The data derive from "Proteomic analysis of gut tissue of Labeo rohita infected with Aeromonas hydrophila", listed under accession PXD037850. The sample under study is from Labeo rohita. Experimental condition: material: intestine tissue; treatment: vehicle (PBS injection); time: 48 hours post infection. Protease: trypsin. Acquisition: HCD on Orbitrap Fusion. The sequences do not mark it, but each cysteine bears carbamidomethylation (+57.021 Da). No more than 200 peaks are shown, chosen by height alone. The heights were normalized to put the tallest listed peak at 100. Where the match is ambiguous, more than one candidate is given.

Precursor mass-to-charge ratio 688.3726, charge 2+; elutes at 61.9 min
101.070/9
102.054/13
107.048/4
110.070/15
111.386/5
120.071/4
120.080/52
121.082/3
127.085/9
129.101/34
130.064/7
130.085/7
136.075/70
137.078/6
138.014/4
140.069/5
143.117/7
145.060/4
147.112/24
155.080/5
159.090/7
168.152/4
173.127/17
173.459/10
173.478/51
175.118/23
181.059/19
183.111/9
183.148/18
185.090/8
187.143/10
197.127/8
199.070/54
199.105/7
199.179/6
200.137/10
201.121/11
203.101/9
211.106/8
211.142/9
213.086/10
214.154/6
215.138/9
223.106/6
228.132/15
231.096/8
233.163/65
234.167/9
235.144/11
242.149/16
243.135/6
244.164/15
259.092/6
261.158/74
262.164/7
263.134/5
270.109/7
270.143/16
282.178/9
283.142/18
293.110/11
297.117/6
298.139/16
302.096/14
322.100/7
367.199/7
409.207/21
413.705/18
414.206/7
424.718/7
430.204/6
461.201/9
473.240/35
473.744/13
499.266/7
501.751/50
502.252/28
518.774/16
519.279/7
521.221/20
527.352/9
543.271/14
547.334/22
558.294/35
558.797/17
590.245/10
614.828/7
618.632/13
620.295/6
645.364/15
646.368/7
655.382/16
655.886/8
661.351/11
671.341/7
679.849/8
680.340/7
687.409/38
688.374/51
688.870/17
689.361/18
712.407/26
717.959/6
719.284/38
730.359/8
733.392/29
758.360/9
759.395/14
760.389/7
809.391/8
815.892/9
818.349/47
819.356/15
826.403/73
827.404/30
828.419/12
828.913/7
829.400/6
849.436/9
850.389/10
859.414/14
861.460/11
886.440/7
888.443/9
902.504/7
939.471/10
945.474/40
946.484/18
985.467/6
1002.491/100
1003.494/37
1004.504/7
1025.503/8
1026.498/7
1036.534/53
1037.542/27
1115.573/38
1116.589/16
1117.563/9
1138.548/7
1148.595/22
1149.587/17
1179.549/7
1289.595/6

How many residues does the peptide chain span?
12 residues long.

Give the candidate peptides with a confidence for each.
FLIGPDGEPFKR
Probability: 0.99

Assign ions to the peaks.
175.118 is y1, 547.334 is y4, 733.392 is y6, 367.199 is y6++, 424.718 is y7++, 945.474 is y8, 473.240 is y8++, 1002.491 is y9, 501.751 is y9++, 1115.573 is y10, 558.294 is y10++, 614.828 is y11++, 261.158 is b2, 829.400 is b8, 985.467 is y9-NH3, 233.163 is a2, 679.849 is parent-NH3++, 270.109 is int GPD, 302.096 is int DGE, 102.054 is imm E, 120.080 is imm F, 121.082 is imm F isotope, 234.167 is a2 isotope, 262.164 is b2 isotope, 473.744 is y8++ isotope, 502.252 is y9++ isotope, 558.797 is y10++ isotope, 946.484 is y8 isotope, 1003.494 is y9 isotope, 1004.504 is y9 2nd isotope

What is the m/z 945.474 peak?
Ion: y8. m/z: 945.474. Corresponds to the last 8 residues (PDGEPFKR), charge 1+.

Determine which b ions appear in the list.
b2 and b8.

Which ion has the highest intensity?
The signal at m/z 1002.491 corresponds to y9, namely the last 9 residues (GPDGEPFKR), charge 1+.

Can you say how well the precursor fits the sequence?
Taking 688.3721 as the calculated m/z, the error equals +0.8 ppm.